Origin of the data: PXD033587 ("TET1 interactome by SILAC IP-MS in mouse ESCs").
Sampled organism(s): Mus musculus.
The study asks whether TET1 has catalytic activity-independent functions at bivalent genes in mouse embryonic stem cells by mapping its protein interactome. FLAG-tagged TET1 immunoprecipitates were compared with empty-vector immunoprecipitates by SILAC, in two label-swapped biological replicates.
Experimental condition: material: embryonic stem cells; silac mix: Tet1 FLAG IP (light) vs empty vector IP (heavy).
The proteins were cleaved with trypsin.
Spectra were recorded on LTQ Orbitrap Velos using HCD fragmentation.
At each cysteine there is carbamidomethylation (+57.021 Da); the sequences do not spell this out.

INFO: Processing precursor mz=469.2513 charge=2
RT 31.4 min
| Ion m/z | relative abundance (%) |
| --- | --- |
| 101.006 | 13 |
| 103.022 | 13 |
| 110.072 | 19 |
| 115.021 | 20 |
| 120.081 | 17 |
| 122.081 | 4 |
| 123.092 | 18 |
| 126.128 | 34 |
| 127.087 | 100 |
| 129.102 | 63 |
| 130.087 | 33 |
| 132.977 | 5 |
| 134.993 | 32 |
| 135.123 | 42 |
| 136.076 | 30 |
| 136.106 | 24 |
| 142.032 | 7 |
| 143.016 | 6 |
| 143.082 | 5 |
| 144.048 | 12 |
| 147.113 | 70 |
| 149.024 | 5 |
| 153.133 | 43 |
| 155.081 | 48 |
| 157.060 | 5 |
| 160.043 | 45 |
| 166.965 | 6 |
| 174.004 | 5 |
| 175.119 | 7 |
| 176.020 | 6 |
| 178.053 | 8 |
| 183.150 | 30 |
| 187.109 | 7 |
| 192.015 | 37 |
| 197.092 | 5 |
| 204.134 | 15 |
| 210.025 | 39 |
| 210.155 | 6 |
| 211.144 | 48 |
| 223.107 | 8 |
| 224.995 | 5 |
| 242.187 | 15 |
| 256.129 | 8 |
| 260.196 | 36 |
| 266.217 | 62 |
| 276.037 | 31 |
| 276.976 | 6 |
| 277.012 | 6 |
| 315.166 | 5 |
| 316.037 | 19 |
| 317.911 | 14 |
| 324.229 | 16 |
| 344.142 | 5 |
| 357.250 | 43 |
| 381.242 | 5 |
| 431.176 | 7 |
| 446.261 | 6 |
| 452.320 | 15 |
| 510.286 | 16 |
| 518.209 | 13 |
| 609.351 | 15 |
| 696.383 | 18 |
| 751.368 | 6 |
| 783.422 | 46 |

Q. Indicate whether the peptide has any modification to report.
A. Yes. Reportable: a heavy SILAC label on K9.

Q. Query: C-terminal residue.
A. That is lysine (K).

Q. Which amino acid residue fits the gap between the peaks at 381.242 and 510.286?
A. The peaks are 129.044 apart, matching glutamate (E) with residue mass 129.043.

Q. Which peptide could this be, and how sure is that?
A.
1) GPSSVEDIK(+6.02) - 99%

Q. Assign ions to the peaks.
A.
  127.087 a2
  135.123 y1-H2O
  136.106 y1-NH3
  153.133 y1
  155.081 b2
  266.217 y2
  344.142 int. VED
  381.242 y3
  431.176 int. SVED
  510.286 y4
  609.351 y5
  696.383 y6
  783.422 y7

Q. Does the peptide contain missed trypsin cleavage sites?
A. Count: 0.

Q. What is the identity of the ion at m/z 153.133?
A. The peak at m/z 153.133 comes from y1, that is, the last residue (K), charge 1+.

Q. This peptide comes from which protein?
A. Nucleophosmin (Npm1, Q61937), residues 238 to 246.

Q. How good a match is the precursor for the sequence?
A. Theory gives m/z 469.2503; the error is then +2.2 ppm.